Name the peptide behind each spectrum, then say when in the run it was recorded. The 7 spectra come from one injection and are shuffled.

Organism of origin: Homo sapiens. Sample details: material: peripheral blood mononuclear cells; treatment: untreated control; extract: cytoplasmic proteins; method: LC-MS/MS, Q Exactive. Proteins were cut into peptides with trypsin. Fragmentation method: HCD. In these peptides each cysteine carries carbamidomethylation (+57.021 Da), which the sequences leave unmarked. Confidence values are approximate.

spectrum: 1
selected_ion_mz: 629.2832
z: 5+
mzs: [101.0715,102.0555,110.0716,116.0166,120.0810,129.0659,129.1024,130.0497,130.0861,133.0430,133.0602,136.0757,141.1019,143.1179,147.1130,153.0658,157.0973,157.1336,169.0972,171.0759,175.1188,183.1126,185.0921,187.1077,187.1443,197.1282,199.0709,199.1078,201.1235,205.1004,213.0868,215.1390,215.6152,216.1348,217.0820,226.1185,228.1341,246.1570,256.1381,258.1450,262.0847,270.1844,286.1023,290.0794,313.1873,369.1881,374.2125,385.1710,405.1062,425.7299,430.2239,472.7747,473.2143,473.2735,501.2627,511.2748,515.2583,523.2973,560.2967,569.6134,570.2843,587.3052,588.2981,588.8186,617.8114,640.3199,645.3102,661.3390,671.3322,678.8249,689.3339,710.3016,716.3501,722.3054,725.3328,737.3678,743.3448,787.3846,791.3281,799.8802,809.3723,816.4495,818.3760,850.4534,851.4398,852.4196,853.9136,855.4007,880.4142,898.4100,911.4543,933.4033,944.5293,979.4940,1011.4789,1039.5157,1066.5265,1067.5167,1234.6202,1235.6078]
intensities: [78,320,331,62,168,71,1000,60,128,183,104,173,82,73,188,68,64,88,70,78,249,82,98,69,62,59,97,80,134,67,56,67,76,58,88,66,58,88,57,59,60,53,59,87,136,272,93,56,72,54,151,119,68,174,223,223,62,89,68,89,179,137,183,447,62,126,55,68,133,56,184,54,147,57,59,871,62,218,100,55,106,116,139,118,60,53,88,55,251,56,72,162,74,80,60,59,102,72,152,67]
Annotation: 175.1188 = y_1, 246.1570 = y_2, 374.2125 = y_3, 511.2748 = y_4, 256.1381 = y_4++, 640.3199 = y_5, 737.3678 = y_6, 369.1881 = y_6++, 850.4534 = y_7, 425.7299 = y_7++, 979.4940 = y_8, 1066.5265 = y_9, 1234.6202 = y_11, 617.8114 = y_11++, 853.9136 = y_15++, 569.6134 = y_15+++, 430.2239 = b_3, 215.6152 = b_3++, 501.2627 = b_4, 588.2981 = b_5, 689.3339 = b_6, 818.3760 = b_7, 933.4033 = b_8, 570.2843 = b_5-H2O, 671.3322 = b_6-H2O, 560.2967 = a_5, 313.1873 = int. PSK, 385.1710 = int. PASE, 405.1062 = int. EDC, 473.2143 = int. PSKC, 101.0715 = imm(Q), 102.0555 = imm(E), 110.0716 = imm(H), 133.0430 = imm(C(cam))
Best hit: RLCASTEDCEVDPSKCPASELPEHQAR [0.99]
RT (min): 58.0

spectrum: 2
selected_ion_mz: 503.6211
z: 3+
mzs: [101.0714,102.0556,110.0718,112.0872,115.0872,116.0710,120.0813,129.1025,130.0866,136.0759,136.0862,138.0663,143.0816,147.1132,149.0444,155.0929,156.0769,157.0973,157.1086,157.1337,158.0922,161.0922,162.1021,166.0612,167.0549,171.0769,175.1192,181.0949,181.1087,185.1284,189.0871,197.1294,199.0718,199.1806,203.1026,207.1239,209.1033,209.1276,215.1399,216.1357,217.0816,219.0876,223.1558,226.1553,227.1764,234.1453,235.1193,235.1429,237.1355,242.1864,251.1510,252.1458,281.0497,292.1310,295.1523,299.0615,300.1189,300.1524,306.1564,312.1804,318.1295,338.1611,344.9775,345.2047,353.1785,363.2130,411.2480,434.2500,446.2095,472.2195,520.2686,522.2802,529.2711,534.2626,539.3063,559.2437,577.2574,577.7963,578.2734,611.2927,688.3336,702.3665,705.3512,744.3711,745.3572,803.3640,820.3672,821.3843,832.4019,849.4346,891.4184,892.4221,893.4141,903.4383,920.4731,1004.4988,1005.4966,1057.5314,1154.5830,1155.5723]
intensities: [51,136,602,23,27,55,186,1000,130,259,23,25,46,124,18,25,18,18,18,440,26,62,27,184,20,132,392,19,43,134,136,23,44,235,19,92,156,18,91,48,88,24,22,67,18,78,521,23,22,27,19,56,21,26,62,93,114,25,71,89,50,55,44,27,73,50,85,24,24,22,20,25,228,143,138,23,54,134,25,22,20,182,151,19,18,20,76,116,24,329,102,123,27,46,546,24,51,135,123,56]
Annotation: 175.1192 = y_1, 312.1804 = y_2, 411.2480 = y_3, 539.3063 = y_4, 702.3665 = y_5, 849.4346 = y_6, 920.4731 = y_7, 1057.5314 = y_8, 529.2711 = y_8++, 1154.5830 = y_9, 577.7963 = y_9++, 227.1764 = b_2, 157.1086 = y_1-H2O, 158.0922 = y_1-NH3, 295.1523 = y_2-NH3, 522.2802 = y_4-NH3, 832.4019 = y_6-NH3, 903.4383 = y_7-NH3, 199.1806 = a_2, 306.1564 = int. PHA, 363.2130 = int. KPH, 434.2500 = int. KPHA, 101.0714 = imm(Q), 110.0718 = imm(H), 112.0872 = imm(R-NH3), 120.0813 = imm(F), 136.0759 = imm(Y)
Best hit: ILKPHAFYQVHR [0.99]
RT (min): 37.3

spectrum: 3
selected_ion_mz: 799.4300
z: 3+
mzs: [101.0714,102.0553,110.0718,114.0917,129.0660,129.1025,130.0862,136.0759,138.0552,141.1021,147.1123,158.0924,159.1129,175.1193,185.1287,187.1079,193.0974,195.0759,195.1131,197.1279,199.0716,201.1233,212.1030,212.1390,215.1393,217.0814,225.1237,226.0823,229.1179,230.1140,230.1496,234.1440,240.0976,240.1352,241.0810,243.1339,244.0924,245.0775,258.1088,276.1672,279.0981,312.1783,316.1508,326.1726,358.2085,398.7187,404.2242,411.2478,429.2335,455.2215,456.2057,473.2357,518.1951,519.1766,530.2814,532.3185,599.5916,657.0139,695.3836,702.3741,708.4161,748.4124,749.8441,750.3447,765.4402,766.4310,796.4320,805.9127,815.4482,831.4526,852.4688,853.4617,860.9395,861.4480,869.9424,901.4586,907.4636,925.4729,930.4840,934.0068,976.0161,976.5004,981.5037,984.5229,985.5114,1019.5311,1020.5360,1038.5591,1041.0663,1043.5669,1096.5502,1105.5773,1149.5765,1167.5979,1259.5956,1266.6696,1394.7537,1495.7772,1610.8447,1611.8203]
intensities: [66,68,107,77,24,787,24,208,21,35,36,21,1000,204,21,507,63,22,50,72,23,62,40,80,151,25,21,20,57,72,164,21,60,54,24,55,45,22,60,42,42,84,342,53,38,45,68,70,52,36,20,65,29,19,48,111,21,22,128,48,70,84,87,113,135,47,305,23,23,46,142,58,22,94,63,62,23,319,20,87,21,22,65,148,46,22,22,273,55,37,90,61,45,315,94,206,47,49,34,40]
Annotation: 175.1193 = y_1, 276.1672 = y_2, 404.2242 = y_3, 532.3185 = y_4, 695.3836 = y_5, 796.4320 = y_6, 398.7187 = y_6++, 925.4729 = y_7, 1038.5591 = y_8, 1167.5979 = y_9, 1266.6696 = y_10, 1394.7537 = y_11, 748.4124 = y_12++, 1610.8447 = y_13, 805.9127 = y_13++, 869.9424 = y_14++, 934.0068 = y_15++, 984.5229 = y_16++, 1041.0663 = y_17++, 1105.5773 = y_18++, 187.1079 = b_2, 316.1508 = b_3, 429.2335 = b_4, 530.2814 = b_5, 901.4586 = b_8, 158.0924 = y_1-NH3, 907.4636 = y_7-H2O, 1020.5360 = y_8-H2O, 1149.5765 = y_9-H2O, 860.9395 = y_14-H2O++, 861.4480 = y_14-NH3++, 976.0161 = y_16-NH3++, 159.1129 = a_2, 197.1279 = int. IT-H2O, 199.0716 = int. DT-H2O, 201.1233 = int. VE-CO, 212.1030 = int. QT-H2O, 212.1390 = int. TK-H2O, 215.1393 = int. IT, 217.0814 = int. DT, 225.1237 = int. EI-H2O, 229.1179 = int. VE, 230.1140 = int. QT, 230.1496 = int. TK, 243.1339 = int. EI, 244.0924 = int. QD, 358.2085 = int. TKQ, 473.2357 = int. TKQD, 101.0714 = imm(Q), 102.0553 = imm(E), 136.0759 = imm(Y)
Best hit: SVEITKQDTKVELETYKQTR [0.99]
RT (min): 57.6

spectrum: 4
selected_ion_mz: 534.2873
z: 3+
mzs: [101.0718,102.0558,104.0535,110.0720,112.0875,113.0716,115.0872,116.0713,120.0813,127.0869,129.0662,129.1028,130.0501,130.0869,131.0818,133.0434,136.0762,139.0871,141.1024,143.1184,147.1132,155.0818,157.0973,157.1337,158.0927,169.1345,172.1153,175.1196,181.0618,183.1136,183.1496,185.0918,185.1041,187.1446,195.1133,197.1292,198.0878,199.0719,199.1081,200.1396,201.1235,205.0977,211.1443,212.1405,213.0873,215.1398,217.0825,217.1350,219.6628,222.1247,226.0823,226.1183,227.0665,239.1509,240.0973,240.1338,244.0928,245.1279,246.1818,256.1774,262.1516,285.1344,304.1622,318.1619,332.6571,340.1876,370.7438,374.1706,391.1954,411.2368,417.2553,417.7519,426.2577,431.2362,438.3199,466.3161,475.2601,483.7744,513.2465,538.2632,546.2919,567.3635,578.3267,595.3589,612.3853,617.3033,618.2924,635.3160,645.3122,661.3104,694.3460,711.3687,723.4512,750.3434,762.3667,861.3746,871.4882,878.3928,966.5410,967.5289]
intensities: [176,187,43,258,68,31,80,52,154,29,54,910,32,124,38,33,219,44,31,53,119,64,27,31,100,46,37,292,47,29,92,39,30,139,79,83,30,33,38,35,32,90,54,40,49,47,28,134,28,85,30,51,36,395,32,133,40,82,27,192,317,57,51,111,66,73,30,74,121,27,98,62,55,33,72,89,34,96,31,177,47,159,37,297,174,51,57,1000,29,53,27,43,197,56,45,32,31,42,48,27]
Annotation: 175.1196 = y_1, 262.1516 = y_2, 391.1954 = y_3, 538.2632 = y_4, 635.3160 = y_5, 318.1619 = y_5++, 750.3434 = y_6, 878.3928 = y_7, 256.1774 = b_2, 466.3161 = b_4, 595.3589 = b_5, 723.4512 = b_6, 426.2577 = b_7++, 966.5410 = b_8, 483.7744 = b_8++, 158.0927 = y_1-NH3, 245.1279 = y_2-NH3, 374.1706 = y_3-NH3, 617.3033 = y_5-H2O, 618.2924 = y_5-NH3, 861.3746 = y_7-NH3, 239.1509 = b_2-NH3, 578.3267 = b_5-NH3, 417.2553 = b_7-H2O++, 417.7519 = b_7-NH3++, 475.2601 = b_8-NH3++, 438.3199 = a_4, 567.3635 = a_5, 183.1496 = int. PL-CO, 185.0918 = int. DP-CO, 199.0719 = int. ES-H2O, 211.1443 = int. PL, 213.0873 = int. DP, 217.0825 = int. ES, 244.0928 = int. QD, 340.1876 = int. PLE, 711.3687 = int. PLEKQD, 101.0718 = imm(Q), 102.0558 = imm(E), 112.0875 = imm(R-NH3), 120.0813 = imm(F)
Best hit: VRPLEKQDPFESR [0.99]
RT (min): 40.2

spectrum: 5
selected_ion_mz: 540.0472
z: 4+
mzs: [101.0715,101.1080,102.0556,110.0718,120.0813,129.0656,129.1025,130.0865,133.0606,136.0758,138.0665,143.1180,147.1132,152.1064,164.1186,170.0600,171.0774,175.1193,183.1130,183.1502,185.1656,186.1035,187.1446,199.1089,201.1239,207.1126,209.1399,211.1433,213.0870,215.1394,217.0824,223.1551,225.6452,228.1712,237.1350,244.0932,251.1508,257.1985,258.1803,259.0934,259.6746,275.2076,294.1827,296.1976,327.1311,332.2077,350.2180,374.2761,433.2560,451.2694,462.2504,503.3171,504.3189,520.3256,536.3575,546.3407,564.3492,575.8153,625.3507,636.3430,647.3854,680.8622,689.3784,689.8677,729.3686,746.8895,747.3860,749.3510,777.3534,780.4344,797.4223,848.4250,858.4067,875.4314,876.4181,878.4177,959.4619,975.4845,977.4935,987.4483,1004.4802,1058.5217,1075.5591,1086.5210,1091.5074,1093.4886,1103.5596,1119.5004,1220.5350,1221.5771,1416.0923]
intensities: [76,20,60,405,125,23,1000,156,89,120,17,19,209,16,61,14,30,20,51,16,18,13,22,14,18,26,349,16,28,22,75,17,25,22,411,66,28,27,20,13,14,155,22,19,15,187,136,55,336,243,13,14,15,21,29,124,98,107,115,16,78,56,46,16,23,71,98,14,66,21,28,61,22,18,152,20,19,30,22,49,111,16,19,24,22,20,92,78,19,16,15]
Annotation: 147.1132 = y_1, 275.2076 = y_2, 374.2761 = y_3, 503.3171 = y_4, 575.8153 = y_9++, 625.3507 = y_10++, 689.3784 = y_11++, 746.8895 = y_12++, 797.4223 = y_13++, 237.1350 = b_2, 350.2180 = b_3, 451.2694 = b_4, 564.3492 = b_5, 780.4344 = b_7, 129.1025 = y_1-H2O, 130.0865 = y_1-NH3, 257.1985 = y_2-H2O, 258.1803 = y_2-NH3, 729.3686 = y_6-NH3, 680.8622 = y_11-NH3++, 332.2077 = b_3-H2O, 433.2560 = b_4-H2O, 546.3407 = b_5-H2O, 647.3854 = b_6-H2O, 209.1399 = a_2, 536.3575 = a_5, 183.1130 = int. VT-H2O, 187.1446 = int. LT-CO, 201.1239 = int. VT, 215.1394 = int. LT, 217.0824 = int. TD, 228.1712 = int. VK, 244.0932 = int. DQ, 259.0934 = int. EE, 101.0715 = imm(Q), 101.1080 = imm(K), 102.0556 = imm(E), 110.0718 = imm(H), 120.0813 = imm(F), 747.3860 = y_12++ iso1
Best hit: HVLTLTDQVTRFNEEVKK [0.99]
RT (min): 102.6

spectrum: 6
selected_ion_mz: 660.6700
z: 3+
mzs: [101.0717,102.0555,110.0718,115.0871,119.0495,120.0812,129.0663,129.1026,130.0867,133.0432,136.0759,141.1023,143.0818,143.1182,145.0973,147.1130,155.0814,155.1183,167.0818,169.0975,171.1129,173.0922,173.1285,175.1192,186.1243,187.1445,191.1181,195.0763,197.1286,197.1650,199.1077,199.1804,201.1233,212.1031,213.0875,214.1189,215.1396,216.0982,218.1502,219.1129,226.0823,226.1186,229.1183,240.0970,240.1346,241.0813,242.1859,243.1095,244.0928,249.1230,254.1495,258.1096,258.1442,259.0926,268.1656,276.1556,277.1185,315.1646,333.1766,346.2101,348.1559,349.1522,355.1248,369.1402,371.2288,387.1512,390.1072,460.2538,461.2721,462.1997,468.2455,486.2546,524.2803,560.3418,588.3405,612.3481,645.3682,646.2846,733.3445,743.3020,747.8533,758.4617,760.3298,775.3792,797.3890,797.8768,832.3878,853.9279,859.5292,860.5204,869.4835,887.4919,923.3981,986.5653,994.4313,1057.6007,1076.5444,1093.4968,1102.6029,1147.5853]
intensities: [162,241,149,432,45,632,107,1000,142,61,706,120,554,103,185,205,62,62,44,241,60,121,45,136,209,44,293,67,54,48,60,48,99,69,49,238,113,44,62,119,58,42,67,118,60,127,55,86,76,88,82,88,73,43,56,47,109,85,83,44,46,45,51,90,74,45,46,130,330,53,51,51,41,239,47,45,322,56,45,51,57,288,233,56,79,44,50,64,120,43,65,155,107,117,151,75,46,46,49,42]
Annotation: 147.1130 = y_1, 218.1502 = y_2, 346.2101 = y_3, 460.2538 = y_4, 588.3405 = y_5, 645.3682 = y_6, 758.4617 = y_7, 887.4919 = y_8, 986.5653 = y_9, 1057.6007 = y_10, 242.1859 = b_2, 371.2288 = b_3, 486.2546 = b_4, 646.2846 = b_5, 760.3298 = b_6, 923.3981 = b_7, 462.1997 = b_7++, 994.4313 = b_8, 1093.4968 = b_9, 129.1026 = y_1-H2O, 130.0867 = y_1-NH3, 201.1233 = y_2-NH3, 869.4835 = y_8-H2O, 468.2455 = b_4-H2O, 743.3020 = b_6-NH3, 349.1522 = int. NYA, 390.1072 = int. N[Deamidated]CN, 101.0717 = imm(Q), 102.0555 = imm(E), 133.0432 = imm(C(cam)), 136.0759 = imm(Y)
Best hit: KLEN[Deamidated]CNYAVELGKNQAK [0.95]; KLENCN[Deamidated]YAVELGKNQAK [0.05]
RT (min): 59.5

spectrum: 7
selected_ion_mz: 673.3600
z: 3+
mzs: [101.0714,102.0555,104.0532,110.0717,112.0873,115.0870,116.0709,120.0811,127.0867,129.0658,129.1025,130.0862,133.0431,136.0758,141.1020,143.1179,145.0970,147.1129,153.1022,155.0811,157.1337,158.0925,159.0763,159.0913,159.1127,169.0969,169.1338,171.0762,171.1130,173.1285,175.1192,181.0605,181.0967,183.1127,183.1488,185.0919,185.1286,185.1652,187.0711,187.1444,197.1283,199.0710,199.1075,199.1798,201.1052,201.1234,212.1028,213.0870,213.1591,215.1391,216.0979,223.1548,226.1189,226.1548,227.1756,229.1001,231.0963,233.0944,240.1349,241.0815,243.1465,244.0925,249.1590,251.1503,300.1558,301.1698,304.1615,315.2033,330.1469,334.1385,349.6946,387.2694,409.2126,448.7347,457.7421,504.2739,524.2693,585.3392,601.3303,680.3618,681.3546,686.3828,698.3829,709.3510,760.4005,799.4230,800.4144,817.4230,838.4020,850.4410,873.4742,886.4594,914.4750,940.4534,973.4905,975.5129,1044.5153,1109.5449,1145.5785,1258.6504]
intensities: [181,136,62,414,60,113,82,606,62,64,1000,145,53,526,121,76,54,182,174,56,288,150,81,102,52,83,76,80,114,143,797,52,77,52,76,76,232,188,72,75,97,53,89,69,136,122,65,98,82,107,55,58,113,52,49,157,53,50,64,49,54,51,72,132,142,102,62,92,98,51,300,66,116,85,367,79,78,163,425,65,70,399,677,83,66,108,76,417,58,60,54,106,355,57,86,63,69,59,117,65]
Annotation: 175.1192 = y_1, 504.2739 = y_4, 601.3303 = y_5, 301.1698 = y_5++, 698.3829 = y_6, 349.6946 = y_6++, 799.4230 = y_7, 886.4594 = y_8, 973.4905 = y_9, 1044.5153 = y_10, 1145.5785 = y_11, 1258.6504 = y_12, 185.1286 = b_2, 300.1558 = b_3, 760.4005 = b_7, 873.4742 = b_8, 158.0925 = y_1-NH3, 680.3618 = y_6-H2O, 681.3546 = y_6-NH3, 157.1337 = a_2, 334.1385 = int. DAF, 524.2693 = int. PPTLD, 112.0873 = imm(R-NH3), 120.0811 = imm(F)
Best hit: LADAFNKLTASSTPPTLDR [0.99]
RT (min): 126.3